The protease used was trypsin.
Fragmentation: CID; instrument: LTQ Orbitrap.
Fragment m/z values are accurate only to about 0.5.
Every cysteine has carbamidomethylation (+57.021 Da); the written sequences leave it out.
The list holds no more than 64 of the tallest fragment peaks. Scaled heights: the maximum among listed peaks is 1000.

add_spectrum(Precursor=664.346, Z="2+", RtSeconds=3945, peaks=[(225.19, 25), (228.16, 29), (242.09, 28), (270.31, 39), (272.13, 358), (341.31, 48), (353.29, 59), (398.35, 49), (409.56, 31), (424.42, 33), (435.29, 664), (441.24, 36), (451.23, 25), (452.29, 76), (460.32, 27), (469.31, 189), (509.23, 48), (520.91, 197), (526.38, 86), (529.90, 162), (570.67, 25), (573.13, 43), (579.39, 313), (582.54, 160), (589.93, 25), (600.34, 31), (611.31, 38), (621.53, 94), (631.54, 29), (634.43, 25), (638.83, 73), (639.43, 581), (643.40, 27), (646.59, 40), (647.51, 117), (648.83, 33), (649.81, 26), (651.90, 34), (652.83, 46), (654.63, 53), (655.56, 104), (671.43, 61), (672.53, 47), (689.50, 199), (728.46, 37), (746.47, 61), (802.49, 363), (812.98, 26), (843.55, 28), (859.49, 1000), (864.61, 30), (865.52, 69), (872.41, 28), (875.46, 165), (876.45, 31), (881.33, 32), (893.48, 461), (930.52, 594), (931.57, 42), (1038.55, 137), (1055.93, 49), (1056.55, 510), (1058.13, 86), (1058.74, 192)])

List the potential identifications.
{"GLVQAGYGFYPR": "confident, 99%"}

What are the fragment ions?
272.13 → y2
435.29 → y3
582.54 → y4
639.43 → y5
802.49 → y6
859.49 → y7
930.52 → y8
1058.74 → y9
529.90 → y9++
579.39 → y10++
270.31 → b3
398.35 → b4
469.31 → b5
526.38 → b6
689.50 → b7
746.47 → b8
893.48 → b9
1056.55 → b10
621.53 → y5-H2O
452.29 → b5-NH3
671.43 → b7-H2O
728.46 → b8-H2O
875.46 → b9-H2O
1038.55 → b10-H2O
865.52 → a9
655.56 → precursor-H2O++
931.57 → y8 isotope

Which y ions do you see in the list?
y2, y3, y4, y5, y6, y7, y8, y9 and y10.

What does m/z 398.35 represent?
Peak at m/z 398.35, assigned b4: the first 4 residues (GLVQ), charge 1+.

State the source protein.
Extracellular solute-binding protein (E0H31_26925, A0A8G2MQG1, Rhizobium leguminosarum), residues 203 to 214; it is shared, with other genes numbering 1.